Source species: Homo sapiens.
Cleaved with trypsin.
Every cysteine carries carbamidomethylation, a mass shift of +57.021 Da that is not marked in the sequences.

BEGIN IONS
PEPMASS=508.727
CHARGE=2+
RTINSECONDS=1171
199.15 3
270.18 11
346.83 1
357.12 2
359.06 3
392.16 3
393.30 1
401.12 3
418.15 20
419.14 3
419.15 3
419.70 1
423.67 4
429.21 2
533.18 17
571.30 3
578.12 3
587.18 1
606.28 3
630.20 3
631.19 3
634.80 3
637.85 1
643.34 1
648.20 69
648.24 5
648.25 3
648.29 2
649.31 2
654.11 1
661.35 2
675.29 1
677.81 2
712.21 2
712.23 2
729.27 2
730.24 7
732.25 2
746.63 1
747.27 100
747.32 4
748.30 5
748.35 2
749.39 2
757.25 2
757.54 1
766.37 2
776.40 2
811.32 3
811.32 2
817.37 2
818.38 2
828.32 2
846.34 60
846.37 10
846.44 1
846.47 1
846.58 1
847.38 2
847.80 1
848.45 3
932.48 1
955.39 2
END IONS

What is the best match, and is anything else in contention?
AVVVDDY(+79.97)R (99%)

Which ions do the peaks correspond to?
internal VV at 199.15 | b3 at 270.18 | y2-NH3 at 401.12 | y2 at 418.15 | y6++ at 423.67 | y3 at 533.18 | y4 at 648.20 | y5-NH3 at 730.24 | y5 at 747.27 | y6 at 846.34

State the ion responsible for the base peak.
m/z: 747.27 | Ion: y5 | Description: the last 5 residues (VDDYR), charge 1+

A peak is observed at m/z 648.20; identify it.
m/z 648.20 is assigned as y4, that is, the last 4 residues (DDYR), charge 1+.